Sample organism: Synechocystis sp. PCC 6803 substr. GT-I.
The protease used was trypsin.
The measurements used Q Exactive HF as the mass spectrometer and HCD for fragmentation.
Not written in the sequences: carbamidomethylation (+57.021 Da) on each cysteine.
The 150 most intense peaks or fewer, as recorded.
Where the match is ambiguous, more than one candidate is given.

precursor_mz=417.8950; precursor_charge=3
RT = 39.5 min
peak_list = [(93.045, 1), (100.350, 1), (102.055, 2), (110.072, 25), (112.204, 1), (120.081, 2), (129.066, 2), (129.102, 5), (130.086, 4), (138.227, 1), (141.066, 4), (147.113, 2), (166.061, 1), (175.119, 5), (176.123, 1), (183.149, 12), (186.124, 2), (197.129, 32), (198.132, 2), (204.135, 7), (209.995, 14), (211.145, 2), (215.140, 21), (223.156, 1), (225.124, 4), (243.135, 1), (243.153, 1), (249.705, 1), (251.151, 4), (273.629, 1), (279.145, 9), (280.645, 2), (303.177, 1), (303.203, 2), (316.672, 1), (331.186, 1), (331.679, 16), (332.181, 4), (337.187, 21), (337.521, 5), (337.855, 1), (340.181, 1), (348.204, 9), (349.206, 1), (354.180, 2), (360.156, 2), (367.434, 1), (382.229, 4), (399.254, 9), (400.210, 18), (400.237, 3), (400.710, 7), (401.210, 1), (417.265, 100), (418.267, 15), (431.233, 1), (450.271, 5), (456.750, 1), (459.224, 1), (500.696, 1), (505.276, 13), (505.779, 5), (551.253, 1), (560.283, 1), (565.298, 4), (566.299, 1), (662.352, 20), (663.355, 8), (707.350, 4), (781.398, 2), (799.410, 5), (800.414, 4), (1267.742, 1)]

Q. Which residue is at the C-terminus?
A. Lysine, i.e. K.

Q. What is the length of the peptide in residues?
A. 11 residues.

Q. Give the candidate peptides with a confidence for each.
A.
1. ELPIHPDFVGK	firm

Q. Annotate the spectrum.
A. 102.06 -> a_1 | 110.07 -> Imm-H | 120.08 -> Imm-F | 129.10 -> y_1-H2O | 130.09 -> y_1-NH3 | 147.11 -> y_1 | 183.15 -> int. LP-CO | 186.12 -> y_2-H2O | 204.14 -> y_2 | 211.15 -> int. LP | 215.14 -> a_2 | 223.16 -> int. IH-CO | 225.12 -> b_2-H2O | 243.14 -> b_2 | 251.15 -> int. IH | 303.20 -> y_3 | 331.68 -> y_6(2+) | 332.18 -> y_6(2+) isotope | 337.19 -> y_9(3+) | 337.52 -> y_9(3+) isotope | 337.86 -> y_9(3+) 2nd isotope | 348.20 -> int. PIH | 349.21 -> int. PIH isotope | 360.16 -> int. PDF | 400.21 -> y_7(2+) | 400.71 -> y_7(2+) isotope | 401.21 -> y_7(2+) 2nd isotope | 450.27 -> y_4 | 456.75 -> y_8(2+) | 459.22 -> int. PDFV | 505.28 -> y_9(2+) | 505.78 -> y_9(2+) isotope | 560.28 -> int. PIHPD | 565.30 -> y_5 | 566.30 -> y_5 isotope | 662.35 -> y_6 | 663.36 -> y_6 isotope | 707.35 -> int. PIHPDF | 781.40 -> y_7-H2O | 799.41 -> y_7 | 800.41 -> y_7 isotope